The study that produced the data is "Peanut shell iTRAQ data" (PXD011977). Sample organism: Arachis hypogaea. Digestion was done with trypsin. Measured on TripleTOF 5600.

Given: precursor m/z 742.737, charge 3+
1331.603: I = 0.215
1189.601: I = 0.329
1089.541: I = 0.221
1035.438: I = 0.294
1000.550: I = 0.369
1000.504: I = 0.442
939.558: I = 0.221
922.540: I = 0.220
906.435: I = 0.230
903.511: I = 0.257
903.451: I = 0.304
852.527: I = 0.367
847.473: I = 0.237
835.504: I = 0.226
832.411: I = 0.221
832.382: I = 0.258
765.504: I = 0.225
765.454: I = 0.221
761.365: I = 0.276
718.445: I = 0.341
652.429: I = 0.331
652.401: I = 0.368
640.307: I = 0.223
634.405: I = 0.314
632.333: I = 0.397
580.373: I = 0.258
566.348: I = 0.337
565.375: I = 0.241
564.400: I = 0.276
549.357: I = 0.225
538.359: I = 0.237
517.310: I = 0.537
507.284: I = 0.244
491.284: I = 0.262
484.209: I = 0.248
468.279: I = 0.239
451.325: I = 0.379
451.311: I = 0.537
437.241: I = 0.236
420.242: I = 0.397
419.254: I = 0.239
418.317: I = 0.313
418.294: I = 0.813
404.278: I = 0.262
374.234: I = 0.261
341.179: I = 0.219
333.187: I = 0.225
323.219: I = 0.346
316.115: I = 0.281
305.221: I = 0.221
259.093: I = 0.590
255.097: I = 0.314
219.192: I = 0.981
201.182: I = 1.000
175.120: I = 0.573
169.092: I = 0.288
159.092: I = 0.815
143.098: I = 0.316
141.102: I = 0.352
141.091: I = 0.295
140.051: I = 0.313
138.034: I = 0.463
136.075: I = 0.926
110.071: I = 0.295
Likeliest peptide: (itraq8)-LFSLSSVTSPAAEDLATGR (99%)
Elemental formula: C90[13C]7H160N25[15N]O33 | Calculated monoisotopic mass: 2225.1846 Da | Backbone bonds with an ion: 13 of 18 | Protein's organism: Arachis hypogaea | Neutral mass: 2225.189 Da | Order not fixed by the main ion series: L4-S5, V7-S9, L15-A16, T17-G18
Labelled peaks:
1331.603: I = 0.215 = unknown
1189.601: I = 0.329 = unknown
1089.541: I = 0.221 = unknown
1035.438: I = 0.294 = unknown
1000.550: I = 0.369 = unknown
1000.504: I = 0.442 = y10
939.558: I = 0.221 = b6
922.540: I = 0.220 = unknown
906.435: I = 0.230 = unknown
903.511: I = 0.257 = unknown
903.451: I = 0.304 = y9
852.527: I = 0.367 = b5
847.473: I = 0.237 = unknown
835.504: I = 0.226 = unknown
832.411: I = 0.221 = y8
832.382: I = 0.258 = unknown
765.504: I = 0.225 = unknown
765.454: I = 0.221 = unknown
761.365: I = 0.276 = y7
718.445: I = 0.341 = unknown
652.429: I = 0.331 = unknown
652.401: I = 0.368 = b3
640.307: I = 0.223 = unknown
634.405: I = 0.314 = unknown
632.333: I = 0.397 = y6
580.373: I = 0.258 = unknown
566.348: I = 0.337 = unknown
565.375: I = 0.241 = b2
564.400: I = 0.276 = unknown
549.357: I = 0.225 = unknown
538.359: I = 0.237 = unknown
517.310: I = 0.537 = y5
507.284: I = 0.244 = unknown
491.284: I = 0.262 = unknown
484.209: I = 0.248 = unknown
468.279: I = 0.239 = unknown
451.325: I = 0.379 = unknown
451.311: I = 0.537 = unknown
437.241: I = 0.236 = unknown
420.242: I = 0.397 = unknown
419.254: I = 0.239 = unknown
418.317: I = 0.313 = unknown
418.294: I = 0.813 = b1
404.278: I = 0.262 = unknown
374.234: I = 0.261 = unknown
341.179: I = 0.219 = unknown
333.187: I = 0.225 = y3
323.219: I = 0.346 = unknown
316.115: I = 0.281 = AED internal
305.221: I = 0.221 = unknown
259.093: I = 0.590 = unknown
255.097: I = 0.314 = unknown
219.192: I = 0.981 = unknown
201.182: I = 1.000 = unknown
175.120: I = 0.573 = y1
169.092: I = 0.288 = unknown
159.092: I = 0.815 = unknown
143.098: I = 0.316 = unknown
141.102: I = 0.352 = unknown
141.091: I = 0.295 = unknown
140.051: I = 0.313 = unknown
138.034: I = 0.463 = unknown
136.075: I = 0.926 = unknown
110.071: I = 0.295 = unknown